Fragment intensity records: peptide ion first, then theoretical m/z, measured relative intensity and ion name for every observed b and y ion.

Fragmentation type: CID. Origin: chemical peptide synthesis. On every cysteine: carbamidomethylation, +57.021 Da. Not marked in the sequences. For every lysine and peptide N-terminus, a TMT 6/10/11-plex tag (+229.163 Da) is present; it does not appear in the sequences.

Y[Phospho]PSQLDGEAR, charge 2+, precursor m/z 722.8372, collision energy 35
246.16 | 29.00% "y(2)" / 375.20 | 1.00% "y(3)" / 432.22 | 62.99% "y(4)" / 473.20 | 36.01% "b(1)" /
547.25 | 10.00% "y(5)" / 657.28 | 2.00% "b(3)" / 660.33 | 13.00% "y(6)" / 785.34 | 9.00% "b(4)" /
788.39 | 2.00% "y(7)" / 898.43 | 11.00% "b(5)" / 972.47 | 42.99% "y(9)" / 1013.45 | 100.00% "b(6)" /
1070.48 | 3.00% "b(7)" / 1199.52 | 26.00% "b(8)" / 1270.56 | 7.00% "b(9)"

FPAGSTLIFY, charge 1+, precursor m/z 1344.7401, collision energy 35
377.24 | 1.00% "b(1)" / 474.29 | 1.00% "b(2)" / 545.33 | 4.00% "b(3)" / 602.35 | 4.00% "b(4)" /
689.38 | 6.00% "b(5)" / 790.43 | 16.00% "b(6)" / 903.51 | 52.00% "b(7)" / 968.51 | 18.01% "y(9)" /
1016.60 | 100.00% "b(8)" / 1163.67 | 72.02% "b(9)"

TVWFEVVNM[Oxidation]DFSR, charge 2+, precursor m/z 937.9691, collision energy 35
331.22 | 33.33% "b(1)" / 409.22 | 66.65% "y(3)" / 430.29 | 66.65% "b(2)" / 616.37 | 66.65% "b(3)" /
763.43 | 33.33% "b(4)" / 884.39 | 66.65% "y(7)" / 892.48 | 100.00% "b(5)" / 991.55 | 66.65% "b(6)" /
1090.61 | 66.65% "b(7)" / 1259.57 | 33.33% "y(10)" / 1445.65 | 66.65% "y(11)" / 1466.72 | 33.33% "b(10)"

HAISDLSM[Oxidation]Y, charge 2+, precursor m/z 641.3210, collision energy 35
329.12 | 34.20% "y(2)" / 367.23 | 7.89% "b(1)" / 377.21 | 23.68% "b(5)++" / 416.15 | 31.57% "y(3)" /
433.75 | 26.32% "b(6)++" / 438.27 | 13.16% "b(2)" / 477.27 | 36.84% "b(7)++" / 529.23 | 13.16% "y(4)" /
550.78 | 84.23% "b(8)++" / 551.35 | 73.68% "b(3)" / 731.29 | 18.42% "y(6)" / 753.41 | 42.11% "b(5)" /
844.38 | 5.26% "y(7)" / 866.49 | 100.00% "b(6)" / 915.41 | 5.26% "y(8)" / 953.53 | 63.13% "b(7)"

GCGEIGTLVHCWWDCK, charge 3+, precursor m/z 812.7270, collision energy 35
376.28 | 13.00% "y(1)" / 419.21 | 1.00% "y(4)++" / 447.22 | 2.00% "b(2)" / 504.24 | 2.00% "b(3)" /
536.31 | 68.02% "y(2)" / 592.26 | 6.00% "y(6)++" / 627.33 | 29.00% "b(10)++" / 633.29 | 27.00% "b(4)" /
651.33 | 46.00% "y(3)" / 660.79 | 62.99% "y(7)++" / 707.34 | 58.98% "b(11)++" / 710.33 | 6.00% "y(8)++" /
746.37 | 15.00% "b(5)" / 766.87 | 4.00% "y(9)++" / 800.38 | 5.00% "b(12)++" / 803.39 | 4.00% "b(6)" /
817.39 | 1.00% "y(10)++" / 837.41 | 66.99% "y(4)" / 845.91 | 3.00% "y(11)++" / 893.42 | 15.00% "b(13)++" /
902.45 | 5.00% "y(12)++" / 904.44 | 23.00% "b(7)" / 950.94 | 71.00% "b(14)++" / 966.97 | 3.00% "y(13)++" /
995.48 | 3.00% "y(14)++" / 1017.52 | 42.99% "b(8)" / 1023.49 | 74.02% "y(5)" / 1030.95 | 6.00% "b(15)++" /
1075.49 | 2.00% "y(15)++" / 1116.59 | 100.00% "b(9)" / 1183.52 | 52.98% "y(6)" / 1253.65 | 11.00% "b(10)" /
1320.58 | 22.00% "y(7)" / 1419.65 | 4.00% "y(8)"

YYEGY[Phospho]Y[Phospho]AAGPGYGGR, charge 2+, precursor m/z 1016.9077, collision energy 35
289.16 | 5.00% "y(3)" / 393.23 | 39.99% "b(1)" / 452.23 | 12.00% "y(4)" / 509.25 | 7.00% "y(5)" /
556.30 | 45.00% "b(2)" / 606.30 | 66.99% "y(6)" / 646.23 | 11.00% "y(11)++" / 663.32 | 100.00% "y(7)" /
674.74 | 4.00% "y(12)++" / 685.34 | 87.01% "b(3)" / 734.36 | 49.00% "y(8)" / 739.26 | 1.00% "y(13)++" /
742.36 | 13.00% "b(4)" / 805.40 | 25.00% "y(9)" / 820.79 | 4.00% "y(14)++" / 985.39 | 52.00% "b(5)" /
1048.42 | 10.00% "y(10)" / 1228.42 | 17.00% "b(6)" / 1291.45 | 16.00% "y(11)" / 1299.46 | 38.99% "b(7)" /
1348.48 | 75.98% "y(12)" / 1370.49 | 73.00% "b(8)" / 1427.52 | 47.00% "b(9)" / 1477.52 | 1.00% "y(13)" /
1524.57 | 7.00% "b(10)" / 1581.59 | 8.00% "b(11)" / 1640.58 | 28.00% "y(14)" / 1744.65 | 13.00% "b(12)" /
1801.67 | 3.00% "b(13)" / 1858.70 | 7.00% "b(14)"